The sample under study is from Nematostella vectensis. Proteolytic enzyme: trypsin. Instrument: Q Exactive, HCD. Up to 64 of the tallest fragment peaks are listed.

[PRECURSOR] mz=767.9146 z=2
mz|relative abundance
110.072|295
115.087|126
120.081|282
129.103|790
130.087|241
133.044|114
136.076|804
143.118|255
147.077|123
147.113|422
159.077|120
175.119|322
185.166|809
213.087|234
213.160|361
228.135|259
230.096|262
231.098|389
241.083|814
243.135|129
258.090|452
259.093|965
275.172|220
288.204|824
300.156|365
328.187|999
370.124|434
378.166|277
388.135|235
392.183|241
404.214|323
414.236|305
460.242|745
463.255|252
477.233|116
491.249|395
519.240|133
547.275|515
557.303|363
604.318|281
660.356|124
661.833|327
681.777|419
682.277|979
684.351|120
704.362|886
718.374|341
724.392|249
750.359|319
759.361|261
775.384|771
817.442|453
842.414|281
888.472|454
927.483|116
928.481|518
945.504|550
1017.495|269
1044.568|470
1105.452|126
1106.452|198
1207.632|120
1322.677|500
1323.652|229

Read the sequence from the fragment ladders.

Converting the precursor at m/z 767.9146 (2+) to neutral mass gives 1533.815 Da.

y ions: C-terminus first, starting mass water plus a proton (19.018):
y1 147.113: +128.095 = K
y? 275.172: +128.059 = tentatively Q, or A + G, order unknown
y? 404.214: +129.042 = E
y? 519.240: +115.026 = D
y? 704.362: +185.122 = tentatively G + K, order unknown
y? 817.442: +113.080 = L/I
y? 945.504: +128.062 = Q
y? 1044.568: +99.064 = V
y? 1207.632: +163.064 = Y
y? 1322.677: +115.045 = D
Last y ion to whole peptide (MH+): 212.14 = tentatively L/I + V, order unknown

b ions read from the N-terminal end; the starting point is a proton (1.007):
b2 213.160: +212.153 = tentatively L/I + V, order unknown
b3 328.187: +115.027 = D
b4 491.249: +163.062 = Y
b6 718.374: +227.125 = tentatively A + R, or L/I + N, or Q + V, order unknown
b8 888.472: +170.098 = tentatively A + V, or G + L/I, order unknown

b 888.472 plus y 704.362 differs from the neutral mass plus two protons by 57.00 = G
b 888.472 plus y 519.240 differs from the neutral mass plus two protons by 128.12 = K

Reading, N- to C-terminus: [212.153 Da]DYVQLGKDE[128.059 Da]K (unresolved stretches are given as masses). L is written for L/I.

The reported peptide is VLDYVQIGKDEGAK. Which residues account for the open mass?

VL accounts for the 212.153 gap (calc. 212.152).
GA accounts for the 128.059 gap (calc. 128.059).
Its calculated mass is 1533.804 Da, and the precursor gives 1533.815.

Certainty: 99%
Assignments:
328.187,b3
704.362,y7
185.166,a2
136.076,imm(Y)
129.103,y1-H2O
945.504,y9
928.481,y9-NH3
1322.677,y12
1044.568,y10
888.472,b8
817.442,y8
147.113,y1
491.249,b4
557.303,b10-H2O++
213.160,b2
718.374,b6
661.833,y12++
404.214,y4
414.236,internal-IGKD
604.318,y11++
378.166,internal-DYV
228.135,internal-VQ
463.255,a4
130.087,y1-NH3
392.183,internal-LDY
275.172,y3
519.240,y5
1207.632,y11
927.483,y9-H2O